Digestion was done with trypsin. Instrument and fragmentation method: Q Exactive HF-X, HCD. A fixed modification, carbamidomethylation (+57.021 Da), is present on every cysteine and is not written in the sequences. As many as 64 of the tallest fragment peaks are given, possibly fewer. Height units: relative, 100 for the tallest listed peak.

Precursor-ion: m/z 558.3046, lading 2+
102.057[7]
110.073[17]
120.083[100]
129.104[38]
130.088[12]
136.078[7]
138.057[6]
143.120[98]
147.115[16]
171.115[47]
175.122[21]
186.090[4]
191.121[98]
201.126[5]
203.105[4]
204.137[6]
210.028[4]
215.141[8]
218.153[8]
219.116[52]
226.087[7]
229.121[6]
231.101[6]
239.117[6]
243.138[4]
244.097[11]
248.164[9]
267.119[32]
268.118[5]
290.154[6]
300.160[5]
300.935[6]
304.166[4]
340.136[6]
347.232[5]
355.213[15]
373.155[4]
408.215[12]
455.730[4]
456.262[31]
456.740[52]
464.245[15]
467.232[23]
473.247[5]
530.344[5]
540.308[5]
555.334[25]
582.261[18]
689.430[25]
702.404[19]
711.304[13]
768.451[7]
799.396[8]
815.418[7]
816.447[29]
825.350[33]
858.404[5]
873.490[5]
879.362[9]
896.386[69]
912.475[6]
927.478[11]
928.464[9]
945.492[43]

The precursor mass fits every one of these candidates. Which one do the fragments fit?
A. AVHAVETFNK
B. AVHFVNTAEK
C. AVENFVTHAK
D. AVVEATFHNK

Pick C, AVENFVTHAK. Ion types: b and y; matched: 5 for A, 4 for B, 11 for C and 4 for D.

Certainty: 99%
Marked peaks: [(102.057, "Imm-E"), (110.073, "Imm-H"), (120.083, "Imm-F"), (129.104, "y_1-H2O"), (130.088, "y_1-NH3"), (143.120, "a_2"), (147.115, "y_1"), (171.115, "b_2"), (201.126, "y_2-NH3"), (218.153, "y_2"), (226.087, "int(EN-H2O)"), (229.121, "int(VE)"), (239.117, "int(TH)"), (244.097, "int(EN)"), (300.160, "b_3"), (355.213, "y_3"), (456.262, "y_4"), (464.245, "y_8-H2O^2"), (473.247, "y_8^2"), (555.334, "y_5"), (702.404, "y_6"), (816.447, "y_7"), (927.478, "y_8-H2O"), (928.464, "y_8-NH3"), (945.492, "y_8")]
Looks chimeric with: AFANEDYER [z=2] - y_1 175.122, b_2 219.116, b_3 290.154, y_2 304.166, y_3 467.232, y_4 582.261, y_5 711.304, y_6 825.350, y_7 896.386